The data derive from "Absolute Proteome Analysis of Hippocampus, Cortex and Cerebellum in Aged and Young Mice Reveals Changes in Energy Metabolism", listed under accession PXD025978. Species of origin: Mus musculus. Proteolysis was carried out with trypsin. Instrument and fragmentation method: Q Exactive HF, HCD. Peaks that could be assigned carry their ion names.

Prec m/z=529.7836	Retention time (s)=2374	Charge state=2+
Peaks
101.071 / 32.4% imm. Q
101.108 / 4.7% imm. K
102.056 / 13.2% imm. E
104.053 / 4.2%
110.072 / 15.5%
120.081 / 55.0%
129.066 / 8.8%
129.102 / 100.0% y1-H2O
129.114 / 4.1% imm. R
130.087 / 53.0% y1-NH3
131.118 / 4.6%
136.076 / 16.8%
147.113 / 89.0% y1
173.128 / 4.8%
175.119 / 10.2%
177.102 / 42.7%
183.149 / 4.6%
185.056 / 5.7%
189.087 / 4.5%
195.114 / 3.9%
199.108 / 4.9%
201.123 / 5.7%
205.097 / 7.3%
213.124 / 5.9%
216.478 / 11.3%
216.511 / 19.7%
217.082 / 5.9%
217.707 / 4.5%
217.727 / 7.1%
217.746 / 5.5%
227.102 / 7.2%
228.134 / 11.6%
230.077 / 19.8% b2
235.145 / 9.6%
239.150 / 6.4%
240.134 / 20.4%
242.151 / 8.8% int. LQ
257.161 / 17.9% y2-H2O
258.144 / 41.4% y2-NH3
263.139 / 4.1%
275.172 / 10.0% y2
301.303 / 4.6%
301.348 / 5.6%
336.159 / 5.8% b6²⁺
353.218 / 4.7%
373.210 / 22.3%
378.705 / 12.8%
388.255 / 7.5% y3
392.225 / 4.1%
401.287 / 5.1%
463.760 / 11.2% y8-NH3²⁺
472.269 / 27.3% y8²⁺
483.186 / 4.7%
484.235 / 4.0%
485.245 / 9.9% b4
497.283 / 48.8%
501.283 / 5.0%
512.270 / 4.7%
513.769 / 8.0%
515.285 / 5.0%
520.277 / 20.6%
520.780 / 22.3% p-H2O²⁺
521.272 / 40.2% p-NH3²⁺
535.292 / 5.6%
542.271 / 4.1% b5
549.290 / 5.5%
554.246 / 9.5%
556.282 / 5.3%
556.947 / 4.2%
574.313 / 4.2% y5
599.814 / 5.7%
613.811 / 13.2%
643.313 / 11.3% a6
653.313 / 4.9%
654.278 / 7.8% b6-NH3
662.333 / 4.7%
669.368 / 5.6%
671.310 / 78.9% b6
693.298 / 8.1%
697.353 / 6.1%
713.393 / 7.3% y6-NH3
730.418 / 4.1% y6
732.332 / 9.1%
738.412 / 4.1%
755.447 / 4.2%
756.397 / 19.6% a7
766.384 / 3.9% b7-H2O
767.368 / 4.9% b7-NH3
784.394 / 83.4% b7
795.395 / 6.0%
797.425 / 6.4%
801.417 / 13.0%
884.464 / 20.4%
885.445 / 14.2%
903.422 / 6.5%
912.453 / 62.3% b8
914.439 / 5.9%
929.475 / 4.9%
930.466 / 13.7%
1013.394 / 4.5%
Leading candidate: DNVRGELQK [99%]
Precursor error: +1.0 ppm | Matched intensity: 55% | Bond coverage: 8 of 8 | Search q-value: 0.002 | Peptide ends: one end was not made by the enzyme